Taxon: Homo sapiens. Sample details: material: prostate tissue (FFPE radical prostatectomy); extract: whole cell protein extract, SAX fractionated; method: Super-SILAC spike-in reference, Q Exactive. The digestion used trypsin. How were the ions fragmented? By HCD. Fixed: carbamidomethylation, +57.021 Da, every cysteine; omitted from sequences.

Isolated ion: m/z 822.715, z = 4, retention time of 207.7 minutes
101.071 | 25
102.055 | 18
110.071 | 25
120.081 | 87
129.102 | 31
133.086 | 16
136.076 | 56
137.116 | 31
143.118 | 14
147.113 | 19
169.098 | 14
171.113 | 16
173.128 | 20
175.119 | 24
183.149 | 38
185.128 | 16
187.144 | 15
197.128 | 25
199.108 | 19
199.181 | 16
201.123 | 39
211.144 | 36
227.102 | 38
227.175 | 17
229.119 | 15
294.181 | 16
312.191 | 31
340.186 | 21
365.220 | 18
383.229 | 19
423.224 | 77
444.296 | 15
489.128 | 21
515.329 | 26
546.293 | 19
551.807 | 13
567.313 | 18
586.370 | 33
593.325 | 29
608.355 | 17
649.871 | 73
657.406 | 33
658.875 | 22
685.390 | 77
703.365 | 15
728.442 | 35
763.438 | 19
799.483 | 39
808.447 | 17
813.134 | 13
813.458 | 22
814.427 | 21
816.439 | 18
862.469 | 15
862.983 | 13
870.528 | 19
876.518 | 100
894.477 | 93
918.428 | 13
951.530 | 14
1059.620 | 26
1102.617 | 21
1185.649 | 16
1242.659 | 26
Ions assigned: 175.12 y1, 444.30 y4, 515.33 y5, 586.37 y6, 657.41 y7, 728.44 y8, 799.48 y9, 870.53 y10, 1185.65 y13, 593.33 y13++, 1242.66 y14, 703.37 y15++, 894.48 y19++, 199.11 b2, 312.19 b3, 567.31 b6, 763.44 b8, 876.52 b9, 1102.62 b11, 294.18 b3-H2O, 171.11 a2, 340.19 int. LPE, 383.23 int. TAIP, 546.29 int. PLTAY, 102.06 imm E, 136.08 imm Y
Peptide: TPLPSAPVLPELTAIPLTAYGPM(ox)AAAAAAAAVVR (99%)
PTMs: oxidation on M23
Molecular formula: C150H247N37O43S
Matched intensity: 43%
Backbone bonds with an ion: 18 of 33
Precursor neutral mass: 3286.831 Da
Residues whose order the peaks leave open: T1-P2, P4-A6, P7-V8, P10-E11, L12-I15, P16-A19, P22-A24, A31-V33